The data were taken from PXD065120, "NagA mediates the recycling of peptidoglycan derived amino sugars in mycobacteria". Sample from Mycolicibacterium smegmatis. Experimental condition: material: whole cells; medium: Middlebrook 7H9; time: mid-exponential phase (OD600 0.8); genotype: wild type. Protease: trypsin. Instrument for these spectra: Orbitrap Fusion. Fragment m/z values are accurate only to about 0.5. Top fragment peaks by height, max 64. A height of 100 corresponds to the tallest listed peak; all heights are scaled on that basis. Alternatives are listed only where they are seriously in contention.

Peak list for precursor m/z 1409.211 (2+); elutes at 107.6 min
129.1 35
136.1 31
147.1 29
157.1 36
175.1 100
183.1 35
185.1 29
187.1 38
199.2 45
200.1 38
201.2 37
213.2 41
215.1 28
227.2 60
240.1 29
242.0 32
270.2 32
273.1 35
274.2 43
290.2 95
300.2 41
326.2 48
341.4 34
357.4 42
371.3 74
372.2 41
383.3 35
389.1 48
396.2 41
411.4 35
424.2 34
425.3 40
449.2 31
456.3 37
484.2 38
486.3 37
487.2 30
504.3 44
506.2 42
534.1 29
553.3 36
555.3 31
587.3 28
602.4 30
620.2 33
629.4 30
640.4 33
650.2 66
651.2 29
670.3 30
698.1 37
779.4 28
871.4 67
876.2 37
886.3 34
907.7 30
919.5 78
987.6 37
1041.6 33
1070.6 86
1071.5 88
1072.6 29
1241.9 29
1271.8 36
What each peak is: y1 +R 175.1 | y2 +D 290.2 | y4 +VD 504.3 | y9 1070.6 | b4 389.1 | b10 987.6 | b3-H2O 270.2 | b6-H2O 555.3 | b7-H2O 670.3 | immonium Y 136.1
Match: DTATLADLADKYGDALLPLQLDVDDR
How sure: low
Measured neutral mass: 2816.407 Da